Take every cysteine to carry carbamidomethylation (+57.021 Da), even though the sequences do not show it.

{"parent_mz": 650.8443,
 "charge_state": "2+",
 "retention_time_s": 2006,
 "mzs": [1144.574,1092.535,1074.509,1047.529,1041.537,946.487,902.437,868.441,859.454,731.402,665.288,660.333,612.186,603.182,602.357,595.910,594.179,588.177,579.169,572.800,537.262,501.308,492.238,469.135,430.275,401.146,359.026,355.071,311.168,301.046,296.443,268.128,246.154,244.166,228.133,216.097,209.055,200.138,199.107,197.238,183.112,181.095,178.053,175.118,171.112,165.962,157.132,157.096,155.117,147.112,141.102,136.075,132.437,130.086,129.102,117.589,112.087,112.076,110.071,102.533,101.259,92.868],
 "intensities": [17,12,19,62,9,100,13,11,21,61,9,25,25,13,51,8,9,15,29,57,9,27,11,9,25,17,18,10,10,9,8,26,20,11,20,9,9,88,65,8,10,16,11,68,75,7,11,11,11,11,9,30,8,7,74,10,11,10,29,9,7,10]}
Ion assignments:
175.118 y1
246.154 y2
430.275 y4
501.308 y5
602.357 y6
731.402 y7
859.454 y8
946.487 y9
1047.529 y10
1144.574 y11
572.800 y11++
157.096 b2
129.102 a2
171.112 int(PT-CO)
181.095 int(PT-H2O)
199.107 int(PT)
216.097 int(SQ)
112.087 immonium R-NH3
Matches:
1. GVPTSQETAALAR, probability 99%
Modifications: none
Monoisotopic mass: 1299.6783 Da
Error: -3.3 ppm
Intensity explained: 54%
Bonds covered: 10 of 12
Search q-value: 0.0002
From protein: Ribose-5-phosphate isomerase A (rpiA, A0A0K2G6W0)
Residues: 55-67
Species: Nitrospira moscoviensis
Measured neutral mass: 1299.674 Da

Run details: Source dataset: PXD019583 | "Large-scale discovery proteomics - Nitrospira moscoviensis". Organism(s): Nitrospira moscoviensis. The sample: run type: fraction series; strain: M-1; genome: NZ_CP011801.1; material: cells; medium: NOB mineral salts medium with nitrite; setting: membrane bioreactor, steady state; extract: soluble protein fraction, high pH reversed-phase fractionated; fraction: high pH fraction 3. The protease used was trypsin. Acquisition was done on Q Exactive.